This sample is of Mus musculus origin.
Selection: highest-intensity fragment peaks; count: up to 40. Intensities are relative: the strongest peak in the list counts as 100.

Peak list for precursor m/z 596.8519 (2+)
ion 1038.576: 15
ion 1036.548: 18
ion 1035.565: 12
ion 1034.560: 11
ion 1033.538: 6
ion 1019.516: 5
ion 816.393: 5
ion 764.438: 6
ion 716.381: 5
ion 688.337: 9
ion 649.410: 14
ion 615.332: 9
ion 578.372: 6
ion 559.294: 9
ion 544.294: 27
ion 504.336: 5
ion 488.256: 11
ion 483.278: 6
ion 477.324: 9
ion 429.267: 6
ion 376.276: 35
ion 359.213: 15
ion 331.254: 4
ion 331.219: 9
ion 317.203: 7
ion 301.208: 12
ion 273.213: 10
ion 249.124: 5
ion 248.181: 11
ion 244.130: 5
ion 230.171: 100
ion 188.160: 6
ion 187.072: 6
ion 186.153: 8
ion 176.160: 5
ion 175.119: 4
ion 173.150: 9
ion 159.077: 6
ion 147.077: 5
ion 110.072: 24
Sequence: (+229.16)-AQN(+0.98)ATTK(+229.16)
Probability correct: 0.99
Other candidates: none in contention
Calculated monoisotopic mass: 1191.6865 Da | Precursor mass error: +2.3 ppm | Share of listed intensity explained: 50% | Backbone bonds with an ion: 6 of 6 | From protein: Melanoma-associated antigen D1 (Maged1, Q9QYH6) | Protein positions: 85-91 | Observed mass: 1191.689 Da
Labelled peaks: 230.171 = intact tag, 376.276 = y1, 544.294 = b3, 649.410 = y4, 301.208 = b1, 273.213 = a1, 615.332 = b4, 477.324 = y2, 578.372 = y3, 764.438 = y5, 429.267 = b2, 716.381 = b5